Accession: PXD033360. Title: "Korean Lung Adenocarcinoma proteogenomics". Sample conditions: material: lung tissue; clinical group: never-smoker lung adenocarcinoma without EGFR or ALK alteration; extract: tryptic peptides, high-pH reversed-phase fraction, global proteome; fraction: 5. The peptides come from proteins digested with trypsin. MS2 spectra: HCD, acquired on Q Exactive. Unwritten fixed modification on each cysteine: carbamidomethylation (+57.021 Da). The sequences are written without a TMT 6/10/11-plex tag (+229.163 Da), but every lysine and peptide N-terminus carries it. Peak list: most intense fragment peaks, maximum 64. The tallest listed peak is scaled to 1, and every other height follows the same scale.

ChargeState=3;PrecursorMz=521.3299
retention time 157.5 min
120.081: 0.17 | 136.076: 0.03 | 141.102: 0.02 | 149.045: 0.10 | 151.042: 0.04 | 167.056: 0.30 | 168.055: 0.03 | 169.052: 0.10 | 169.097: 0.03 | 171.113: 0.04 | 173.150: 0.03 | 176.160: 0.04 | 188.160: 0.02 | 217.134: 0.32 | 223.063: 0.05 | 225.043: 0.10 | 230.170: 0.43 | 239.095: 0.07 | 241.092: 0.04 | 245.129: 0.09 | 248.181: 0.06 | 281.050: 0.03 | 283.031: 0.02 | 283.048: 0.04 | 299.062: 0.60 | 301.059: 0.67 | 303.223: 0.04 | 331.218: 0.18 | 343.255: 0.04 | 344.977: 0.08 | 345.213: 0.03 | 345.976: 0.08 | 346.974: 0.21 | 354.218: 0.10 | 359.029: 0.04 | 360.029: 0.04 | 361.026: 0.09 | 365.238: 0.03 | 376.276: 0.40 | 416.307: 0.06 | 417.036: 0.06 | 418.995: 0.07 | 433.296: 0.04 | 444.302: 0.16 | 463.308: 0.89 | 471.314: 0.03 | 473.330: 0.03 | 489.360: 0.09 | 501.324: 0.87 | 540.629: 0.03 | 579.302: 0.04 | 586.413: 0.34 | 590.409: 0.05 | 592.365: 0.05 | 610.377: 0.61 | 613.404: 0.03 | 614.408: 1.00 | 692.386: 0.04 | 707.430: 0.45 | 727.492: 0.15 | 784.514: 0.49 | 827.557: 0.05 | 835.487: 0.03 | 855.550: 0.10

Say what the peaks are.
376.276 is y1 +K | 463.308 is y2 +S | 610.377 is y3 +F | 707.430 is y4 +P | 354.218 is y4++ | 835.487 is y6 +GA | 331.218 is b1 +T | 444.302 is b2 +I | 501.324 is b3 +G | 614.408 is b4 +I | 727.492 is b5 +I | 784.514 is b6 +G | 855.550 is b7 +A | 592.365 is y3-H2O | 345.213 is y4-H2O++ | 303.223 is a1 | 416.307 is a2 | 473.330 is a3 | 586.413 is a4 | 827.557 is a7 | 141.102 is int. AP-CO | 169.097 is int. AP | 171.113 is int. IG | 217.134 is int. PF-CO | 245.129 is int. PF | 120.081 is imm F | 230.170 is whole tag

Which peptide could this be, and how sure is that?
  TIGIIGAPFSK, 99%

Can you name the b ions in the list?
b1, b2, b3, b4, b5, b6 and b7.

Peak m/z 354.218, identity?
The peak at m/z 354.218 is assigned to y4++, which represents the last 4 residues (PFSK), charge 2+.